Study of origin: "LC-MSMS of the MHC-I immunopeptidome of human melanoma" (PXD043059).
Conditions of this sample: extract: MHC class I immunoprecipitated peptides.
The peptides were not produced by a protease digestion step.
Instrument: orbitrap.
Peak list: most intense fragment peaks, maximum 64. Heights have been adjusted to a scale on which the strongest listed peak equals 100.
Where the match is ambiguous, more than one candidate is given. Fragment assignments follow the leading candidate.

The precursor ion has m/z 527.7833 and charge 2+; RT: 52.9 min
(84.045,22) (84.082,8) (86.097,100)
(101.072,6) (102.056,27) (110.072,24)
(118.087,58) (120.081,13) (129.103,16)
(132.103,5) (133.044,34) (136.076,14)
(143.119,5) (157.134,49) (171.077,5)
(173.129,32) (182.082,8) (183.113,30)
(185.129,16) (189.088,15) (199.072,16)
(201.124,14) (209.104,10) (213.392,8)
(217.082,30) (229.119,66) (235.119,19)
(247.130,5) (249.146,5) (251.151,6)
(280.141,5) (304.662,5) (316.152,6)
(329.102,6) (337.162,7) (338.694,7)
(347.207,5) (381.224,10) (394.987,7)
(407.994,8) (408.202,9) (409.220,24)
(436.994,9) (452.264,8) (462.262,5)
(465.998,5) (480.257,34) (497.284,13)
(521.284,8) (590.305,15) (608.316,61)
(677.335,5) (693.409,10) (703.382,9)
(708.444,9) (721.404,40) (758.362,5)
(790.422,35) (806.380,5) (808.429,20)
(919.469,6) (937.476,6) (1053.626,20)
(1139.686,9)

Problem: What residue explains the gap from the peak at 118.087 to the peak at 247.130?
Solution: Delta = 129.043; match: glutamate (E) (residue mass 129.043).

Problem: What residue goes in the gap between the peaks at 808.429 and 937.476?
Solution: Delta = 129.047; match: glutamate (E) (residue mass 129.043).

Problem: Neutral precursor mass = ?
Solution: Taking the proton mass 1.00728 off the m/z and then multiplying by 2 gives 1053.552 Da.

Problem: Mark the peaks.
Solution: y1 +V at 118.087 | y2 +E at 247.130 | b2 +SL at 201.124 | b4 +AH at 409.220 | b5 +A at 480.257 | b6 +Q at 608.316 | b6(2+) at 304.662 | b7 +L at 721.404 | b8 +S at 808.429 | b9 +E at 937.476 | y2-18 at 229.119 | y3-18 at 316.152 | b2-18 at 183.113 | b6-18 at 590.305 | b7-18 at 703.382 | b8-18 at 790.422 | b9-18 at 919.469 | a2 at 173.129 | a4 at 381.224 | a5 at 452.264 | a7 at 693.409 | internal LA-28 at 157.134 | internal LA at 185.129 | internal SE-28 at 189.088 | internal SE-18 at 199.072 | internal AH at 209.104 | internal SE at 217.082 | internal AHA at 280.141 | internal HAQ at 337.162 | internal AHAQ at 408.202 | Imm-E-18 at 84.045 | Imm-L/I at 86.097 | Imm-Q at 101.072 | Imm-E at 102.056 | Imm-H at 110.072

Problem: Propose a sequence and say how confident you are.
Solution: SLAHAQLSEV 0.99

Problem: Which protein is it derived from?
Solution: V-type proton ATPase 116 kDa subunit a 1 (ATP6V0A1, Q93050), residues 745 to 754 (shared; other genes: 2).